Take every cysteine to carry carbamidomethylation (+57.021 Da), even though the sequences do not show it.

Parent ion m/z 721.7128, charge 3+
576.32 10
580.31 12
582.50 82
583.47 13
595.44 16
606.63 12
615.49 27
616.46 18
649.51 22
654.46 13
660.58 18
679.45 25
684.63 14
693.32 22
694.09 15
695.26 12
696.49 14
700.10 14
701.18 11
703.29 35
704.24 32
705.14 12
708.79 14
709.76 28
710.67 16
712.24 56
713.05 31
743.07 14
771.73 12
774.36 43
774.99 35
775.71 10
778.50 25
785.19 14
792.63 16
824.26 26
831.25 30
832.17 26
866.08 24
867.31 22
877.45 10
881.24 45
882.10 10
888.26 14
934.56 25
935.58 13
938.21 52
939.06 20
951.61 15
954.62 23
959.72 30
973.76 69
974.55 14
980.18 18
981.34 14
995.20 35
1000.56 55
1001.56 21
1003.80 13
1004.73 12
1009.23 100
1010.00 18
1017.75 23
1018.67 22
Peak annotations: 785.19 y13++; 954.62 y16++; 595.44 b5; 660.58 b10++; 774.36 b12++; 831.25 b13++; 881.24 b14++; 938.21 b15++; 973.76 b16++; 1009.23 b17++; 582.50 y10++ or b9++; 1000.56 y9 or b8
Possible identities:
#1 RVPLEEFEYRIDNVNAAK: 99%
Formula: C96H151N27O30 | Monoisotopic mass: 2162.1120 Da | Precursor mass error: +2.1 ppm | Explained intensity: 35%

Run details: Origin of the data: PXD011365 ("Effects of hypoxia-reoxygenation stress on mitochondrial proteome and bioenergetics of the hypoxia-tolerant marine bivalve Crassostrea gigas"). In terms of species, the sample is from Magallana gigas. The sample: material: gill mitochondria; extract: phosphoprotein-enriched mitochondrial proteins. Cleavage enzyme: trypsin. Low-resolution MS/MS; allow 0.5 m/z on fragment masses.